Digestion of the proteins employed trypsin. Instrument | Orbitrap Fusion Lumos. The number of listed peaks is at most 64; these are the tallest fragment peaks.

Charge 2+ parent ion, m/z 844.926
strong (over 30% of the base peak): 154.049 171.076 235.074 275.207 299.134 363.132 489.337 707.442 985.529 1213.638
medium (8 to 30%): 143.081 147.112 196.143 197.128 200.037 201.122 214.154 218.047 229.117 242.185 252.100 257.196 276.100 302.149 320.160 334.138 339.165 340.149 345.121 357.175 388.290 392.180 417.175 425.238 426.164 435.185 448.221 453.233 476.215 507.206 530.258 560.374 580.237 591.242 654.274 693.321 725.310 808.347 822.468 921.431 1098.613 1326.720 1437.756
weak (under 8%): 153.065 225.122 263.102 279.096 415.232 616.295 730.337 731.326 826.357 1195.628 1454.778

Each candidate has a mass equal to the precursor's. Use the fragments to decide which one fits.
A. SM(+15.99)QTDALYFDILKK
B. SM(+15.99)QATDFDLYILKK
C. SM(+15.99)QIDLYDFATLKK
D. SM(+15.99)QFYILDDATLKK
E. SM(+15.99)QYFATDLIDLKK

Answer: C, SM(+15.99)QIDLYDFATLKK. Looking at matched b and y ions, we get 7 for A, 7 for B, 16 for C, 9 for D and 7 for E.

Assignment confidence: very high
Assigned peaks:
y1: 147.112
b2-CH4SO: 171.076
internal-ID-CO: 201.122
internal-ID: 229.117
b2: 235.074
internal-LK: 242.185
y2-H2O: 257.196
internal-DF: 263.102
y2: 275.207
internal-M(+15.99)Q: 276.100
internal-YD: 279.096
b3-CH4SO: 299.134
internal-FAT-H2O: 302.149
internal-FAT: 320.160
internal-DFA: 334.138
b3-H2O: 345.121
internal-QID: 357.175
b3: 363.132
y3: 388.290
internal-DLY: 392.180
internal-YDF: 426.164
internal-DFAT: 435.185
a4: 448.221
b4: 476.215
y4: 489.337
internal-DLYD: 507.206
y5: 560.374
b5: 591.242
y6: 707.442
y7: 822.468
y8: 985.529
y9: 1098.613
y10-H2O: 1195.628
y10: 1213.638
y11: 1326.720
y12-NH3: 1437.756
y12: 1454.778